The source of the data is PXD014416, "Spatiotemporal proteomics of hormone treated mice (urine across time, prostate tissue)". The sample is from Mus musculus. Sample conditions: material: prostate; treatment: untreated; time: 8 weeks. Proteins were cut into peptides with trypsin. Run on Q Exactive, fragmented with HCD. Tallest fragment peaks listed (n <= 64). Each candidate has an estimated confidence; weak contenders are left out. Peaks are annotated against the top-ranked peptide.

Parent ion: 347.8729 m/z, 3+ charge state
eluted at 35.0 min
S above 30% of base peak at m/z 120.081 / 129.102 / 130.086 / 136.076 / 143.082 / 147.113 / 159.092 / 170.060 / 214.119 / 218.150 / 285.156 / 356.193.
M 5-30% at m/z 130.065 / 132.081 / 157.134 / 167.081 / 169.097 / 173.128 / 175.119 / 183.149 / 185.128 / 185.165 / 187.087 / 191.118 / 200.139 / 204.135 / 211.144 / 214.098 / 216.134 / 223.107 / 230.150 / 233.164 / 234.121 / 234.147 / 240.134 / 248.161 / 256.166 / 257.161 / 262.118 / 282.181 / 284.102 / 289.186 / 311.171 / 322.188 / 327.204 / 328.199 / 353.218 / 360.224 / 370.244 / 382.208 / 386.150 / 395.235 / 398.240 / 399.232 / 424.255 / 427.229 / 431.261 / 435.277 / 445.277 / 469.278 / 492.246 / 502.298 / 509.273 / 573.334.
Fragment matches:
y1-H2O	129.102
y1-NH3	130.086
b2	143.082
y1	147.113
y2-H2O	200.139
int AAA	214.119
y5 2+	216.134
y2	218.150
b3	256.166
int AAAA	285.156
y3	289.186
b4	327.204
y4	360.224
a5	370.244
b5	398.240
y5	431.261
b6	469.278
y6	502.298
y7	573.334
Rank 1: AAIAAAAAAAAAK
ID confidence: 99%
Other contenders: n/a
Formula: C45H80N14O14
Error: -0.9 ppm
Intensity explained: 43%
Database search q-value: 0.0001
Taxon: Mus musculus
Precursor neutral mass: 1040.597 Da
Order not fixed by the main ion series: none